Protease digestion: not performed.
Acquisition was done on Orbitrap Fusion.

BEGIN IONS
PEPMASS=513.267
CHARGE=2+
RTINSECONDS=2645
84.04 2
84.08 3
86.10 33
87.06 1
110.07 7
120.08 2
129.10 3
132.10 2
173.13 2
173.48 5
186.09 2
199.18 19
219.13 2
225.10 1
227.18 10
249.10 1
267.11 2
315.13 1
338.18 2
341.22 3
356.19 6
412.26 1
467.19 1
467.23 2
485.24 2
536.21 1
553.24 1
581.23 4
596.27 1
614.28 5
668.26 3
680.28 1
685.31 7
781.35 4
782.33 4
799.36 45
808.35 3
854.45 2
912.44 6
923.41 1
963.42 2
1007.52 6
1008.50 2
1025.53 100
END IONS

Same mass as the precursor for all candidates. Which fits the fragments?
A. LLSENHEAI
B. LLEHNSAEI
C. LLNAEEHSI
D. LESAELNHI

Pick C, LLNAEEHSI. Matched ions (b and y): 4 for A, 4 for B, 11 for C and 2 for D.

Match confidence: confident
Fragment annotation: precursor = 1025.53, y7 = 799.36, imm(L/I) = 86.10, a2 = 199.18, b2 = 227.18, imm(H) = 110.07, y6 = 685.31, y8 = 912.44, y3 = 356.19, y5 = 614.28, y7-NH3 = 782.33, y7-H2O = 781.35, b3 = 341.22, y3-H2O = 338.18, internal EH = 267.11, y4 = 485.24, internal NA = 186.09, y2 = 219.13, y4-H2O = 467.23, y1 = 132.10, imm(E-H2O) = 84.04, internal HS = 225.10, internal EH-H2O = 249.10, y5-H2O = 596.27, imm(N) = 87.06, internal NAE = 315.13, b4 = 412.26, internal AEEH = 467.19